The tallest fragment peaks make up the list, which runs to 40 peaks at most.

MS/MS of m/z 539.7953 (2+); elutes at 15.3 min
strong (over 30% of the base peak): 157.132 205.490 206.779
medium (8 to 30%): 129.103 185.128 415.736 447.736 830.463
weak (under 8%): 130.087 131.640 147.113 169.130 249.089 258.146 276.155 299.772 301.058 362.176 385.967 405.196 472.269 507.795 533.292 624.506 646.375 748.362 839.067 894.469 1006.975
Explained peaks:
  147.113 y1 +K
  276.155 y2 +E
  405.196 y3 +E
  533.292 y4 +K
  646.375 y5 +I
  894.469 y7 +TM(+15.99)
  447.736 y7^2
  185.128 b2 +AI
  129.103 y1-18
  130.087 y1-17
  258.146 y2-18
  830.463 y7-64
  415.736 y7-64^2
  157.132 a2
  507.795 precursor-64^2
  362.176 int. ITM(+15.99)
Likeliest peptide: AITM(+15.99)IKEEK
Confidence: firm
Alternatives: nothing close
Mods: oxidation on M4 | Calculated monoisotopic mass: 1077.5740 Da | Precursor error: +1.9 ppm | Explained intensity: 53% | Backbone bonds with an ion: 6 of 8 | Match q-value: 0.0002 | Stretches of unproven order: A1-I2, T3-M4

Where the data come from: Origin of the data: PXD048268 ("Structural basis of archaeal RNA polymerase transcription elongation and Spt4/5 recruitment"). This one is from Pyrococcus furiosus. Structure-function study of archaeal RNA polymerase and Spt4/5 in Pyrococcus furiosus. Affinity purification-mass spectrometry compared His-tagged RNA polymerase (rpoD-tagged strain) pulldowns with a His-tag-only control strain to identify interacting proteins, four replicates each. Sample conditions: strain: HisOnly; material: His-tag affinity eluate from cell lysate; genotype: plasmid expressing 6xHis-tag only; treatment: pulldown bait: His-tag only (control); time: 12 hours growth; medium: half-strength SME with yeast extract, peptone, pyruvate; setting: 95 °C, anaerobic. The proteins had been digested by trypsin. The mass spectrometer was Q Exactive HF.